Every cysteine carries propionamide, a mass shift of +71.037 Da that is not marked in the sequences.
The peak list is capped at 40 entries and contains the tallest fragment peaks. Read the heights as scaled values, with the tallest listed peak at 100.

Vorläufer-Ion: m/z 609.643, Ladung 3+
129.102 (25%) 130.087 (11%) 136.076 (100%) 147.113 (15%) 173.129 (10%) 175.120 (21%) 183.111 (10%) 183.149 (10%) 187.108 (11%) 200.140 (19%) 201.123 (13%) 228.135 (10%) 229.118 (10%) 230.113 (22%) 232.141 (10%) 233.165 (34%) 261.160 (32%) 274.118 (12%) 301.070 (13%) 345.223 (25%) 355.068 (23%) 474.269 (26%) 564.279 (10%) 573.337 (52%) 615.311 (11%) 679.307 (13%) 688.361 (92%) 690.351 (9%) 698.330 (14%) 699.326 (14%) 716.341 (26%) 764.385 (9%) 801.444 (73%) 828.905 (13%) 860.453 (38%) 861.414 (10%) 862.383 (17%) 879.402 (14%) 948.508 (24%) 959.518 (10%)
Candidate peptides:
1. QVVSGMNYFLDVELGR (99%)
Modified residues: none
Monoisotopic mass: 1825.9033 Da
Bonds covered: 10 of 15
Source protein: Cystatin-C (CST3, P01035)
Observed mass: 1825.907 Da
Residues the ladder does not order: Q1-V2, V3-N7
Matched peaks:
  136.076 Imm-Y
  688.361 y6+
  801.444 y7+
  573.337 y5+
  233.165 internal FL-CO
  261.160 internal FL
  474.269 y4+
  716.341 b7+
  345.223 y3+
  948.508 y8+
  175.120 y1+
  200.140 a2+
  862.383 b8-NH3+
  699.326 b7-NH3+
  698.330 b7-H2O+
  879.402 b8+
  201.123 internal LD-CO
  187.108 internal VS
  228.135 b2+
  232.141 y2+
  229.118 internal LD

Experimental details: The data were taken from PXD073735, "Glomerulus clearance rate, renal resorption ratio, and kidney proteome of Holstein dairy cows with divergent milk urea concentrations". Species: Bos taurus. Proteins were cut into peptides with trypsin. The experiment used Q Exactive HF as its mass spectrometer.